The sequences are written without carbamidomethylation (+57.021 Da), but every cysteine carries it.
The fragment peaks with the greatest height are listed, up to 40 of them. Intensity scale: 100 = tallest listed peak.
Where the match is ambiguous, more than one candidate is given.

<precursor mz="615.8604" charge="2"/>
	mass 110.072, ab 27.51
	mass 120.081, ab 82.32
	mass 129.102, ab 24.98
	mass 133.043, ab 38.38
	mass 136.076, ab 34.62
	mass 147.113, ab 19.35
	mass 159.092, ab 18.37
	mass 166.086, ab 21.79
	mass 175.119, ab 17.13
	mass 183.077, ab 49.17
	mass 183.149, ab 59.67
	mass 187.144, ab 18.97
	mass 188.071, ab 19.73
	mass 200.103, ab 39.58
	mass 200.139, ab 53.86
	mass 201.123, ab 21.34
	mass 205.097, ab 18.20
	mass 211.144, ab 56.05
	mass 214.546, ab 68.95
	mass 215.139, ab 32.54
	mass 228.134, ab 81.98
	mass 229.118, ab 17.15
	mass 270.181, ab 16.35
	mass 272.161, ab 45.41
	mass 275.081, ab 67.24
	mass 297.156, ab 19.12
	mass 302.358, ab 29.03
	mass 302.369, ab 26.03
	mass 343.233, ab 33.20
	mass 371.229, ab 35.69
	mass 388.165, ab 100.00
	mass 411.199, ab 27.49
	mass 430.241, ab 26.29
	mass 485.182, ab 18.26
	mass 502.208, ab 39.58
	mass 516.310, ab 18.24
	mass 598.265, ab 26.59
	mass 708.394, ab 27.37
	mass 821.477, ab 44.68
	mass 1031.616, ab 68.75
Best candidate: AQPLIGYILDK (0.99)
Modified residues: none | Molecular formula: C58H95N13O16 | Backbone bonds with an ion: 5 of 10 | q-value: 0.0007
Matched peaks: {"y_1-H2O": 129.102, "immonium Y": 136.076, "y_1": 147.113, "b_2-NH3": 183.077, "b_2": 200.103, "b_3": 297.156, "y_9++": 516.310, "y_6": 708.394, "y_7": 821.477, "y_9": 1031.616}

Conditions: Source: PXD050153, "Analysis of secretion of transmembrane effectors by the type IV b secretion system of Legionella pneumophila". Species sampled: Legionella pneumophila. Digestion was done with trypsin. The peptide ions were fragmented by HCD; the mass spectrometer was Q Exactive.